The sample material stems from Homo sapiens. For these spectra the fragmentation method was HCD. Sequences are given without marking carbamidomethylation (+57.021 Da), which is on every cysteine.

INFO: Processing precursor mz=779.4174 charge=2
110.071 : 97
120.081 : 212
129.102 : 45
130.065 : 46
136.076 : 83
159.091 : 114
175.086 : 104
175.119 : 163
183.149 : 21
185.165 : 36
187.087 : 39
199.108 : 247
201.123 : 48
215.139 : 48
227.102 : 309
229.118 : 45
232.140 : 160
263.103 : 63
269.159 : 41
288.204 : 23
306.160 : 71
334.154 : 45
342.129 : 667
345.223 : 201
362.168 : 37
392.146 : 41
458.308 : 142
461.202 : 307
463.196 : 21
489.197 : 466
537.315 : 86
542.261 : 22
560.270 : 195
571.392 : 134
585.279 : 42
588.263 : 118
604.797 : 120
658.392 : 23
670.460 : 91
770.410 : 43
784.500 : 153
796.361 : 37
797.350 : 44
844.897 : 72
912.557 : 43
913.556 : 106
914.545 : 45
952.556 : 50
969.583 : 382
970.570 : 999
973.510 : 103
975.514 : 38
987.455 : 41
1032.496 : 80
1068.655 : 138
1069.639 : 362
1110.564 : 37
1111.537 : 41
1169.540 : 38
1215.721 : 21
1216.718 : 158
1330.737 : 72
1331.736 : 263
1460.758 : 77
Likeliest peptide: PEDFVGQ(+0.98)NVLILGR (0.98)
Modified residues: deamidation on Q7
Calculated mass: 1556.8199 Da
Precursor error: +0.2 ppm
Explained intensity: 70%
Bonds covered: 13 of 13
Taxon: Homo sapiens
Neutral mass: 1556.820 Da
Order taken from the database: none
Fragment assignments: immonium F 120.081, y1 175.119, a2 199.108, b2 227.102, y2 232.140, internal DF 263.103, b3 342.129, y3 345.223, internal DFV 362.168, internal EDF 392.146, y4 458.308, a4 461.202, b4 489.197, a5 560.270, y5 571.392, b5 588.263, y6 670.460, prec-H2O++ 770.410, y7 784.500, y8 913.556, y9 970.570, b9 987.455, y10 1069.639, y11 1216.718, y12 1331.736, y13 1460.758